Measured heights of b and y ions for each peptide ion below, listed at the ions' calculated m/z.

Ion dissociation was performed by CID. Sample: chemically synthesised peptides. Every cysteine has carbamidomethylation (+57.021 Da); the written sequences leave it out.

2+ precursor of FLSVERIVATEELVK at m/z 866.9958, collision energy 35
944.556; 100 = b8
1374.726; 90 = b12
1586.879; 77 = b14
1015.594; 72 = b9
1487.810; 70 = b13
1245.684; 59 = b11
845.488; 57 = b7
687.867; 41 = b12^2+
789.435; 37 = y7
1116.641; 33 = b10
488.308; 26 = y4
732.404; 24 = b6
718.398; 19 = y6
1157.689; 19 = y10
736.920; 16 = y13^2+
579.348; 16 = y10^2+
744.409; 15 = b13^2+
888.504; 14 = y8
359.265; 13 = y3
623.346; 12 = b11^2+
793.462; 12 = y14^2+
793.943; 12 = b14^2+
617.350; 12 = y5
1001.588; 12 = y9
1472.832; 6 = y13
693.404; 5 = y12^2+
508.300; 4 = b9^2+
1286.731; 4 = y11
246.181; 3 = y2
348.192; 2 = b3
576.303; 2 = b5
501.298; 2 = y9^2+
261.160; 2 = b2
423.248; 2 = b7^2+
1585.916; 1 = y14
1385.800; 1 = y12
395.221; 1 = y7^2+
447.260; 1 = b4

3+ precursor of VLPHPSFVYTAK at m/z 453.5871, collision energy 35
573.801; 100 = y10^2+
213.160; 8 = b2
631.356; 2 = b6
912.483; 2 = y8
630.343; 1 = y11^2+
447.271; 1 = b4
316.182; 1 = b6^2+
728.398; 1 = y6
525.274; 1 = y9^2+
482.261; 1 = y4
439.250; 1 = b8^2+
581.329; 1 = y5
389.716; 1 = b7^2+
319.198; 1 = y3
778.425; 1 = b7
571.306; 1 = b10^2+
408.219; 1 = y7^2+
815.430; 1 = y7
877.493; 1 = b8
544.324; 1 = b5
147.113; 1 = y1
310.213; 1 = b3
272.666; 1 = b5^2+
218.150; 1 = y2
224.139; 1 = b4^2+

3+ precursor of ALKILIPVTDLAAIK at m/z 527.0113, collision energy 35
464.279; 100 = y9^2+
652.476; 49 = b6
375.268; 25 = b7^2+
731.430; 24 = y7
424.802; 13 = b8^2+
539.392; 8 = b5
515.355; 8 = y5
630.382; 7 = y6
927.551; 6 = y9
366.219; 6 = y7^2+
313.223; 5 = b3
520.821; 5 = y10^2+
326.741; 5 = b6^2+
475.326; 5 = b9^2+
660.419; 4 = b13^2+
830.498; 3 = y8
848.597; 3 = b8
402.271; 3 = y4
716.961; 3 = b14^2+
697.953; 2 = y13^2+
426.307; 2 = b4
624.900; 2 = b12^2+
331.234; 2 = y3
589.381; 1 = b11^2+
185.128; 1 = b2
260.197; 1 = y2
633.905; 1 = y12^2+
532.839; 1 = b10^2+
270.199; 1 = b5^2+
749.528; 1 = b7
577.363; 1 = y11^2+
157.115; 1 = b3^2+
258.181; 1 = y5^2+
754.495; 1 = y14^2+
1064.671; 1 = b10
1319.830; 1 = b13
166.121; 1 = y3^2+
949.644; 1 = b9
1040.635; 1 = y10
1266.803; 1 = y12
1394.898; 1 = y13

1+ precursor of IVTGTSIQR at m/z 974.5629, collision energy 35
661.363; 100 = y6
762.410; 61 = y7
559.309; 59 = b6
604.341; 45 = y5
672.393; 45 = b7
503.294; 44 = y4
416.262; 41 = y3
861.479; 32 = y8
314.207; 26 = b3
472.277; 26 = b5
800.451; 25 = b8
303.178; 18 = y2
371.229; 9 = b4

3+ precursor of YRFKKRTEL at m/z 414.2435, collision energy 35
555.314; 100 = b8^2+
595.335; 37 = b4
646.388; 36 = y5
518.293; 31 = y4
323.698; 31 = y5^2+
362.192; 27 = y3
362.219; 27 = b5^2+
320.172; 25 = b2
440.269; 21 = b6^2+
387.745; 20 = y6^2+
490.793; 16 = b7^2+
461.279; 14 = y7^2+
298.171; 12 = b4^2+
132.102; 10 = y1
467.240; 10 = b3
539.330; 8 = y8^2+
261.145; 2 = y2
723.430; 1 = b5
774.483; 1 = y6
921.552; 1 = y7
234.124; 1 = b3^2+
160.589; 1 = b2^2+

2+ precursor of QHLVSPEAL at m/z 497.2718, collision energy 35
431.725; 100 = b8^2+
478.277; 19 = b4
862.442; 19 = b8
791.405; 18 = b7
516.266; 18 = y5
429.234; 18 = y4
565.309; 17 = b5
203.139; 9 = y2
396.206; 6 = b7^2+
379.209; 2 = b3
433.243; 1 = y8^2+
615.335; 1 = y6
331.685; 1 = b6^2+
332.182; 1 = y3
266.125; 1 = b2
662.362; 1 = b6
728.419; 1 = y7
283.158; 1 = b5^2+
865.478; 1 = y8

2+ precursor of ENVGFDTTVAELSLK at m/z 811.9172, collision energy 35
1076.583; 100 = y10
1280.673; 69 = y12
660.393; 54 = y6
961.556; 37 = y9
690.374; 31 = y13^2+
860.509; 27 = y8
1223.652; 27 = y11
759.461; 24 = y7
589.356; 20 = y5
460.313; 17 = y4
1379.742; 15 = y13
347.229; 12 = y3
547.251; 10 = b5
1276.606; 7 = b12
963.442; 7 = b9
1163.521; 6 = b11
662.278; 6 = b6
343.161; 6 = b3
1034.479; 3 = b10
260.197; 3 = y2
747.396; 3 = y14^2+
864.373; 3 = b8
244.093; 2 = b2
1363.638; 2 = b13
400.183; 2 = b4
763.326; 2 = b7
1476.722; 2 = b14
640.840; 1 = y12^2+
612.330; 1 = y11^2+
481.282; 1 = y9^2+
538.795; 1 = y10^2+
430.758; 1 = y8^2+

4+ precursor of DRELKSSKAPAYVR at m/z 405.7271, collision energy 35
489.772; 100 = y9^2+
303.174; 86 = y5^2+
508.280; 66 = b9^2+
508.288; 66 = y4
472.762; 52 = b8^2+
437.251; 45 = y3
605.341; 40 = y5
339.189; 30 = b9^3+
514.262; 29 = b4
395.219; 19 = b11^3+
272.135; 14 = b2
274.187; 14 = y2
338.692; 13 = y6^2+
676.378; 12 = y6
446.256; 11 = y8^2+
371.540; 10 = b10^3+
369.549; 10 = y10^3+
553.819; 9 = y10^2+
175.119; 9 = y1
642.357; 9 = b5
201.093; 8 = b3^2+
502.291; 8 = y13^3+
449.574; 7 = b12^3+
592.325; 6 = b11^2+
450.258; 5 = y12^3+
315.510; 5 = b8^3+
243.801; 4 = b6^3+
482.596; 3 = b13^3+
401.178; 3 = b3
257.635; 2 = b4^2+
219.129; 2 = y3^2+
673.857; 2 = b12^2+
556.807; 2 = b10^2+
816.421; 1 = b7
610.362; 1 = y11^2+
408.714; 1 = b7^2+
804.473; 1 = y7
729.389; 1 = b6
723.391; 1 = b13^2+
1015.553; 1 = b9
407.243; 1 = y11^3+
891.505; 1 = y8

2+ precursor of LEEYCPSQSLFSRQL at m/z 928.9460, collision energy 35
1162.621; 100 = y10
1322.652; 25 = y11
850.478; 25 = y7
863.399; 22 = b14^2+
650.362; 22 = y5
807.883; 16 = y13^2+
695.271; 15 = b5
661.830; 13 = y11^2+
503.294; 12 = y4
763.446; 10 = y6
1007.414; 10 = b8
743.361; 10 = y12^2+
978.537; 9 = y8
581.814; 8 = y10^2+
1207.530; 8 = b10
1354.598; 7 = b11
535.240; 6 = b4
1485.715; 5 = y12
372.177; 5 = b3
799.369; 5 = b13^2+
1094.446; 4 = b9
879.355; 4 = b7
872.404; 4 = y14^2+
1597.732; 3 = b13
1065.569; 3 = y9
416.262; 3 = y3
1441.630; 2 = b12
792.323; 2 = b6
1614.758; 2 = y13
533.288; 1 = y9^2+
1743.801; 1 = y14
260.160; 1 = y2

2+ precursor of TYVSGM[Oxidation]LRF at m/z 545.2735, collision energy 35
825.429; 100 = y7
726.360; 79 = y6
265.118; 64 = b2
462.734; 33 = b8^2+
364.187; 24 = b3
639.328; 22 = y5
413.218; 21 = y7^2+
451.219; 8 = b4
322.187; 6 = y2
924.461; 5 = b8
435.271; 5 = y3
494.750; 4 = y8^2+
582.307; 3 = y4
768.360; 3 = b7
655.276; 2 = b6
166.086; 2 = y1
508.240; 1 = b5
363.684; 1 = y6^2+
320.168; 1 = y5^2+
988.492; 1 = y8

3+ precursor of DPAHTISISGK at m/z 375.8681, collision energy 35
491.282; 100 = y5
457.259; 53 = y9^2+
291.166; 34 = y3
361.677; 28 = b7^2+
318.161; 27 = b6^2+
404.250; 25 = y4
505.785; 18 = y10^2+
246.145; 16 = y5^2+
213.087; 15 = b2
353.211; 11 = y7^2+
490.246; 10 = b10^2+
522.231; 10 = b5
261.619; 9 = b5^2+
418.219; 8 = b8^2+
202.629; 8 = y4^2+
635.315; 7 = b6
421.740; 7 = y8^2+
421.183; 6 = b4
722.347; 5 = b7
461.735; 5 = b9^2+
604.366; 4 = y6
204.134; 4 = y2
147.113; 3 = y1
705.414; 3 = y7
284.124; 2 = b3
302.687; 1 = y6^2+
211.095; 1 = b4^2+
146.087; 1 = y3^2+
835.431; 1 = b8

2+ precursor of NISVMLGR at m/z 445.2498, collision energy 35
662.365; 100 = y6
228.134; 31 = b2
476.265; 13 = y4
575.333; 10 = y5
345.224; 4 = y3
232.140; 4 = y2
315.166; 3 = b3
414.235; 3 = b4
545.275; 2 = b5
658.359; 2 = b6
388.228; 2 = y7^2+
288.170; 1 = y5^2+
175.119; 1 = y1
715.381; 1 = b7
775.449; 1 = y7

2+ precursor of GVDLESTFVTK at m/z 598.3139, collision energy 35
682.377; 100 = y6
811.420; 98 = y7
1039.531; 61 = y9
514.251; 55 = b5
948.467; 40 = b9
520.269; 34 = y9^2+
272.124; 32 = b3
494.297; 32 = y4
924.504; 27 = y8
385.208; 25 = b4
248.160; 24 = y2
347.229; 19 = y3
1049.515; 16 = b10
702.330; 15 = b7
849.399; 14 = b8
569.803; 6 = y10^2+
462.755; 2 = y8^2+
595.345; 1 = y5
406.213; 1 = y7^2+

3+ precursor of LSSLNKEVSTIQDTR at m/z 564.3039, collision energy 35
519.252; 100 = y4
745.894; 52 = y13^2+
632.336; 26 = y5
276.167; 26 = y2
708.372; 25 = b13^2+
586.830; 22 = b11^2+
391.194; 20 = y3
530.288; 18 = b10^2+
820.416; 17 = y7
650.859; 14 = b12^2+
789.410; 14 = y14^2+
410.712; 13 = y7^2+
436.248; 13 = b8^2+
871.488; 13 = b8
479.764; 13 = b9^2+
733.384; 13 = y6
772.420; 9 = b7
316.672; 8 = y5^2+
645.836; 8 = y11^2+
1059.568; 7 = b10
958.520; 7 = b9
758.896; 6 = b14^2+
515.282; 6 = b5
367.196; 6 = y6^2+
643.377; 5 = b6
201.123; 5 = b2
702.378; 5 = y12^2+
460.246; 3 = y8^2+
386.714; 3 = b7^2+
1172.652; 3 = b11
260.130; 3 = y4^2+
524.767; 2 = y9^2+
175.119; 2 = y1
919.484; 1 = y8
288.155; 1 = b3
322.192; 1 = b6^2+
1048.527; 1 = y9
196.100; 1 = y3^2+
1176.622; 1 = y10